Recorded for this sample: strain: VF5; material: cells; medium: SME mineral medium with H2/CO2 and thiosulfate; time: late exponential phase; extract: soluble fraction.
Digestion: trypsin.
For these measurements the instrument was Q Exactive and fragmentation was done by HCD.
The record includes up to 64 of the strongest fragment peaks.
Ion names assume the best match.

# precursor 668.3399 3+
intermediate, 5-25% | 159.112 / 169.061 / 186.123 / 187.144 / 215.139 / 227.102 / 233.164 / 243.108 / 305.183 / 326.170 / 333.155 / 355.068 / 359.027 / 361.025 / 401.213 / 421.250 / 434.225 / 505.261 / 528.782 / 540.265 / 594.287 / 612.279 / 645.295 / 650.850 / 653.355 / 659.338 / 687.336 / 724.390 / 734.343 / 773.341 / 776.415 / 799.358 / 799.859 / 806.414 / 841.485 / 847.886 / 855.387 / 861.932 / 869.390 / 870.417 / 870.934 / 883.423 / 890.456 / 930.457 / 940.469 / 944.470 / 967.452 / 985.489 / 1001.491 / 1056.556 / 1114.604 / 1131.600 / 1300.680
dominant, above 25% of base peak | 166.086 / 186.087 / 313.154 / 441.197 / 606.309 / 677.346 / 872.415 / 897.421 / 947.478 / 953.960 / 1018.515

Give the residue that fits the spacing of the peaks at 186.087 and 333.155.
It works out to 147.068, which fits phenylalanine (F) (residue mass 147.068).

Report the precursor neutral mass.
2001.998 Da, found by subtracting 1.00728 from the m/z and multiplying the difference by 3.

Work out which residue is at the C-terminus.
Lysine, i.e. K.

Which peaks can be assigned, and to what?
305.183  y3
434.225  y4
505.261  y5
606.309  y6
677.346  y7
776.415  y8
890.456  y9
947.478  y10
1018.515  y11
1131.600  y12
186.087  b2
333.155  b3
773.341  b7
872.415  b8
985.489  b9
659.338  y7-18
930.457  y10-17
1001.491  y11-17
169.061  b2-17
855.387  b8-17
227.102  internal-PE
243.108  internal-AGN
326.170  internal-PEV
441.197  internal-PEVD
540.265  internal-PEVDV

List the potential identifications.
{"ANFPEVDVIAGNVATAEGTK": "99%"}